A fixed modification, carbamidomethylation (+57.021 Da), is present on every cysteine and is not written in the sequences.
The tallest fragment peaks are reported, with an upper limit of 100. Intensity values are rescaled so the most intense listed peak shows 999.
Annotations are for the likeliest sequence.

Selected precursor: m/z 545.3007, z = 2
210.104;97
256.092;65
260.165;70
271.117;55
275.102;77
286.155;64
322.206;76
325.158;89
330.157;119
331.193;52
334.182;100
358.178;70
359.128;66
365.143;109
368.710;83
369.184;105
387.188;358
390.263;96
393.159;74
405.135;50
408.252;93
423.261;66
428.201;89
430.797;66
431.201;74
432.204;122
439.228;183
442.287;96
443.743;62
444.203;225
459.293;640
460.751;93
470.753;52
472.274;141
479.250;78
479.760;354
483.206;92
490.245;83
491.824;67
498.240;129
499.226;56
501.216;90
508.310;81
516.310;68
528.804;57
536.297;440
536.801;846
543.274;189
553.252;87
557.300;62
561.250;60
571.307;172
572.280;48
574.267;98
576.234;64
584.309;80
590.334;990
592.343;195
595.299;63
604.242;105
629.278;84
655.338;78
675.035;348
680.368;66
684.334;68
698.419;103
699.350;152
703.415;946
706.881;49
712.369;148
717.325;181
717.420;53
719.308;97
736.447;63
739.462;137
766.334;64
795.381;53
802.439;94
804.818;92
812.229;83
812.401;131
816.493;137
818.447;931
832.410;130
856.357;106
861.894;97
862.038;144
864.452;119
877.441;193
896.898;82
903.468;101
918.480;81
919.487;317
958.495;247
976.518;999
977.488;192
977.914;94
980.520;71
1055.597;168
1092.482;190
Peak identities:
- 459.293: y4
- 590.334: y5 +M
- 703.415: y6 +L
- 818.447: y7 +D
- 919.487: y8 +T
- 976.518: y9 +G
- 387.188: b4
- 958.495: y9-H2O
- 479.760: y9-H2O 2+
- 684.334: b7-H2O
- 812.401: b8-H2O
- 536.297: precursor-H2O 2+
What it could be:
* LGTDLMAQLK, probability 0.99
PTMs: none; Matched intensity: 40%; Bond coverage: 6 of 9; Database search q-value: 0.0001; Protein match: Fructokinase (SAMN05444388_11218, A0A1M5TS13); Taxon: Flavobacterium johnsoniae

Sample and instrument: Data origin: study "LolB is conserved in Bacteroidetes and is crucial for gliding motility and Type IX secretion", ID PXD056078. Organism: Flavobacterium johnsoniae. Digest: trypsin. The spectra were recorded on timsTOF Pro.